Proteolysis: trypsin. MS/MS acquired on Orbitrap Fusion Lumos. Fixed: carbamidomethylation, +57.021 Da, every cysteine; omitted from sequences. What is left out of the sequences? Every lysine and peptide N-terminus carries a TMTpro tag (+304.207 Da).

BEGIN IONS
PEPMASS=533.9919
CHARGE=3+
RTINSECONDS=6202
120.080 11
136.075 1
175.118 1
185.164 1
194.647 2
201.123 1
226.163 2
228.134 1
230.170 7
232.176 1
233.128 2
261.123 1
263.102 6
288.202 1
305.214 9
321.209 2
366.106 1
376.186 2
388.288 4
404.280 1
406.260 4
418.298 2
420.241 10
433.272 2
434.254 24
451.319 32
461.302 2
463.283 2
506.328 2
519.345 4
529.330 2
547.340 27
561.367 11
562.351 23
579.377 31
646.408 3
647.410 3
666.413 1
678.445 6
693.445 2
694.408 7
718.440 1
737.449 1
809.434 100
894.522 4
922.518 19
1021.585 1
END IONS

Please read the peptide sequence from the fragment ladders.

For precursor m/z 533.9919 and charge 3+: neutral mass 1598.954 Da.

Beginning at water plus a proton (19.018), read the y ions from the C-terminus:
y1 451.319: +432.301 = K(+304.21)
y2 579.377: +128.058 = Q
y3 678.445: +99.068 = V
Step from the last y ion to MH+: 921.52 = an unread stretch

b series read N-terminus first; origin at a proton (1.007):
b1 434.254: +433.247 = E with the terminal +304.21
b2 547.340: +113.086 = L/I
b3 694.408: +147.068 = F
b4 809.434: +115.026 = D
b5 922.518: +113.084 = L/I
b6 1021.585: +99.067 = V
Remainder from the last b ion to MH+ minus water: 560.37 = a mass that would fit K(+304.21) + Q

Match = EIFDLVQK, mass (calc.) = 1598.953 Da. The ladders do not distinguish L from I.

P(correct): 99%
Fragment ions: 120.080 imm(F), 226.163 y1 2+, 228.134 internal-VQ, 263.102 internal-FD, 305.214 cleaved tag, 376.186 internal-IFD, 406.260 a1, 434.254 b1, 451.319 y1, 519.345 a2, 529.330 b2-H2O, 547.340 b2, 561.367 y2-H2O, 562.351 y2-NH3, 579.377 y2, 666.413 a3, 678.445 y3, 694.408 b3, 809.434 b4, 894.522 a5, 922.518 b5, 1021.585 b6